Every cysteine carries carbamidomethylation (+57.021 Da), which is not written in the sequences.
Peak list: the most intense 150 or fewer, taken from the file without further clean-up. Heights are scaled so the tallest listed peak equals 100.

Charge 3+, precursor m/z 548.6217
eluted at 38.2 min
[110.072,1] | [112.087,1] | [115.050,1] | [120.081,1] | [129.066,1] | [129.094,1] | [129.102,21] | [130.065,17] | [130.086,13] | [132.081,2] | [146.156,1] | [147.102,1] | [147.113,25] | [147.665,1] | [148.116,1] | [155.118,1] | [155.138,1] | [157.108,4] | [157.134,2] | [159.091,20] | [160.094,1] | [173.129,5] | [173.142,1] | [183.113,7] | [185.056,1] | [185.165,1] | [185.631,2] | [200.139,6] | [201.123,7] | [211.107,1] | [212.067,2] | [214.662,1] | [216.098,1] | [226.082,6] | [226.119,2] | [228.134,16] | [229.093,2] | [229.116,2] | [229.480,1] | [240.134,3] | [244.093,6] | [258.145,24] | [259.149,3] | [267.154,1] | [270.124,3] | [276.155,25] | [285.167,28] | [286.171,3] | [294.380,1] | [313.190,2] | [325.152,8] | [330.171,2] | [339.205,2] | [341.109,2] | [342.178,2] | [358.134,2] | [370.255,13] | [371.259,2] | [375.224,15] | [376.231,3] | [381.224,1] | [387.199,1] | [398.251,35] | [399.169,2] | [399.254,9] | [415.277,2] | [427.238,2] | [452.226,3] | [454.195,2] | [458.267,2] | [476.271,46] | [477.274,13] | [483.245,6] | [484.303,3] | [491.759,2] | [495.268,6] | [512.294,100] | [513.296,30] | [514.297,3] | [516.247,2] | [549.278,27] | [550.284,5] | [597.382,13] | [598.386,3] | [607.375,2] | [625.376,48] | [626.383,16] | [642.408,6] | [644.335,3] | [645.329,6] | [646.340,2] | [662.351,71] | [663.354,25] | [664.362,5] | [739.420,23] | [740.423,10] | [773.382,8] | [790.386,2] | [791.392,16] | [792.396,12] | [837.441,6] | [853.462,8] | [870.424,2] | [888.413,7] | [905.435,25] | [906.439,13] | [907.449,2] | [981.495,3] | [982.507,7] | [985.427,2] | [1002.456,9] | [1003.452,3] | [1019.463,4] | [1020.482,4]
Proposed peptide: RQLNLNNEWTLDK
Chance of being right: 0.99
Chemical formula: C71H114N22O23 | Calculated mass: 1642.8427 Da | Mass error: +0.3 ppm | Share of listed intensity explained: 79% | Bond coverage: 10 of 12 | Protein match: Volume-regulated anion channel subunit LRRC8A (LRRC8A, Q8IWT6) | Protein positions: 403-415 | Order taken from the database: R1-Q2, L11-D12
Peak annotations: 147.113: y(1), 375.224: y(3), 476.271: y(4), 662.351: y(5), 791.392: y(6), 905.435: y(7), 285.167: b(2), 398.251: b(3), 512.294: b(4), 625.376: b(5), 313.190: b(5)++, 739.420: b(6), 853.462: b(7), 427.238: b(7)++, 982.507: b(8), 491.759: b(8)++, 129.102: y(1)-H2O, 130.086: y(1)-NH3, 644.335: y(5)-H2O, 645.329: y(5)-NH3, 773.382: y(6)-H2O, 387.199: y(6)-H2O++, 888.413: y(7)-NH3, 1002.456: y(8)-NH3, 267.154: b(2)-H2O, 381.224: b(3)-NH3, 495.268: b(4)-NH3, 483.245: b(8)-NH3++, 370.255: a(3), 597.382: a(5), 200.139: int(LN-CO), 201.123: int(LD-CO), 216.098: int(NE-CO), 226.082: int(NE-H2O), 228.134: int(LN), 229.093: int(NN), 229.116: int(LD), 244.093: int(NE), 342.178: int(NLN), 358.134: int(NNE), 516.247: int(WTLD), 112.087: immonium R-NH3, 159.091: immonium W, 148.116: y(1) iso1, 160.094: immonium W iso1, 286.171: b(2) iso1, 371.259: a(3) iso1, 376.231: y(3) iso1, 399.254: b(3) iso1, 477.274: y(4) iso1, 513.296: b(4) iso1, 514.297: b(4) iso2, 598.386: a(5) iso1, 626.383: b(5) iso1, 663.354: y(5) iso1, 664.362: y(5) iso2, 740.423: b(6) iso1, 792.396: y(6) iso1, 906.439: y(7) iso1, 907.449: y(7) iso2, 1003.452: y(8)-NH3 iso1

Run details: Source organism: Homo sapiens. Acquired with HCD fragmentation.